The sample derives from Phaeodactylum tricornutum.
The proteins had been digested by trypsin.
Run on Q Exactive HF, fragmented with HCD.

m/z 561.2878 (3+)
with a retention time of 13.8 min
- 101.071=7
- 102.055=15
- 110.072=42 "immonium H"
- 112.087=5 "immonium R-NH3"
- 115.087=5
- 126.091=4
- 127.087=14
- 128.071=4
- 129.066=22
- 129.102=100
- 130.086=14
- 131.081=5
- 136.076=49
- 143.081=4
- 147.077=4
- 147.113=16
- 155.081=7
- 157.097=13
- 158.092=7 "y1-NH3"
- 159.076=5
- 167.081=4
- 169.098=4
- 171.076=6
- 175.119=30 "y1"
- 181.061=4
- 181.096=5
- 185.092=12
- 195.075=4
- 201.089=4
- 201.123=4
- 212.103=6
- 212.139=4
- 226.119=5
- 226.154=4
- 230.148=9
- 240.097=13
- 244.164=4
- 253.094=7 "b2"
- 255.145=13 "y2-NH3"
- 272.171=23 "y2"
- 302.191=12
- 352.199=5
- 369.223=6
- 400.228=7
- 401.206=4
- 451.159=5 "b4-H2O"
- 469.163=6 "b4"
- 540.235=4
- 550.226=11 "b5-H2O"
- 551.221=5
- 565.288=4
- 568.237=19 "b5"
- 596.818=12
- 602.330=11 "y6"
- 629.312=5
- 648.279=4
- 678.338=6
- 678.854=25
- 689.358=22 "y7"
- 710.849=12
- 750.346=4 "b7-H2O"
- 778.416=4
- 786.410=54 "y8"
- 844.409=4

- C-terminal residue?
  R, arginine.

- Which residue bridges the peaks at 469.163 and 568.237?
  It works out to 99.074, which fits valine (V) (residue mass 99.068).

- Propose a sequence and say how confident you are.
  1) HDDTVVTKPSSGVSPR | 99%